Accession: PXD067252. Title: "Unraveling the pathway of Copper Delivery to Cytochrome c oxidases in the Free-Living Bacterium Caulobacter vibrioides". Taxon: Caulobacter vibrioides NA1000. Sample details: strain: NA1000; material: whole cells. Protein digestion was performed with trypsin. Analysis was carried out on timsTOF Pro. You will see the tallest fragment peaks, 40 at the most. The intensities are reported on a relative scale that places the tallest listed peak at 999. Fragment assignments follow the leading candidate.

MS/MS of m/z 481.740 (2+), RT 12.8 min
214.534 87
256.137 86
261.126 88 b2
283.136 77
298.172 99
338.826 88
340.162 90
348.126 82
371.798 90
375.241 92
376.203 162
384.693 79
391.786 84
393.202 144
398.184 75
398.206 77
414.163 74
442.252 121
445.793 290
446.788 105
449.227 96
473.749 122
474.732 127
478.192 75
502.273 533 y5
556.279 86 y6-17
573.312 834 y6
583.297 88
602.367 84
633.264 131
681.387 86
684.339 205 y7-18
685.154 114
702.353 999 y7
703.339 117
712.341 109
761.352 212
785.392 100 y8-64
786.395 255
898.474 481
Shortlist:
1. LM[Oxidation]EAGAQAR	0.90
Mods: oxidation on M2
Molecular formula: C38H67N13O14S
Calculated monoisotopic mass: 961.4651 Da
Matched intensity: 41%
Backbone bonds with an ion: 3 of 8
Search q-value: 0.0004
Protein match: E1-E2 cation pump ATPase fixI (fixI, A0A0H3C6P0)
Location: 339-347
Species: Caulobacter vibrioides
Measured neutral mass: 961.465 Da
Order taken from the database: L1-M2, G5-R9